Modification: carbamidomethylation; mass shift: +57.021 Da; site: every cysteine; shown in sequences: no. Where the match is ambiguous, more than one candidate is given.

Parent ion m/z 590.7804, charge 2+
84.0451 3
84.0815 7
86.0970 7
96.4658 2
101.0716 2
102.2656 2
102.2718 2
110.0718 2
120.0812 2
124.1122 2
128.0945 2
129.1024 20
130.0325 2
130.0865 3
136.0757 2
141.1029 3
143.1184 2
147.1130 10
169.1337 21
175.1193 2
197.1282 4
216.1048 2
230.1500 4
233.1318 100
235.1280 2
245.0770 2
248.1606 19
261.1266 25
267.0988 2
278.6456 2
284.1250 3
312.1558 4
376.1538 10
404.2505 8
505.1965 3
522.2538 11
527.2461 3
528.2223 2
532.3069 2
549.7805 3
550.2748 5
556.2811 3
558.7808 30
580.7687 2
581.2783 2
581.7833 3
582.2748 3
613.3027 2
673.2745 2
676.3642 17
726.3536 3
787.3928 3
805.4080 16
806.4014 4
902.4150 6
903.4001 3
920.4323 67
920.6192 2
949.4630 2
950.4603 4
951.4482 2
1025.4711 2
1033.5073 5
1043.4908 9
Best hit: M[+15.9949]IDESGQGVTK, 99%
Molecular formula: C47H81N13O20S | Bonds covered: 8 of 10 | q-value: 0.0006 | Source protein: Uncharacterized protein (WBGene00104946, A0A8R1YFW3) | Protein's organism: Pristionchus pacificus | Measured neutral mass: 1179.546 Da | Order not fixed by the main ion series: S5-G6, G8-V9
Fragment annotation:
imm(E-18): 84.0451
imm(K-17): 84.0815
imm(L/I): 86.0970
imm(Q): 101.0716
y1-18: 129.1024
y1-17: 130.0865
y1: 147.1130
b2-64: 197.1282
y2-18: 230.1500
a2: 233.1318
int. DE: 245.0770
y2: 248.1606
b2: 261.1266
b3-64: 312.1558
b3: 376.1538
y4: 404.2505
b4: 505.1965
y5: 532.3069
precursor-64^2: 558.7808
y7: 676.3642
y8-18: 787.3928
y8: 805.4080
y9-18: 902.4150
y9-17: 903.4001
y9: 920.4323
y10: 1033.5073

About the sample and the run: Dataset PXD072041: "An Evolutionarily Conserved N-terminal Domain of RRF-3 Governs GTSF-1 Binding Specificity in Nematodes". Species listed for the study: Caenorhabditis briggsae and Pristionchus pacificus. Experimental condition: material: whole animals (gravid adults); genotype: wild type; treatment: IgG control (rabbit IgG); time: adult; extract: immunoprecipitation. The proteins were cleaved with trypsin. Recorded with HCD fragmentation (instrument: Q Exactive Plus).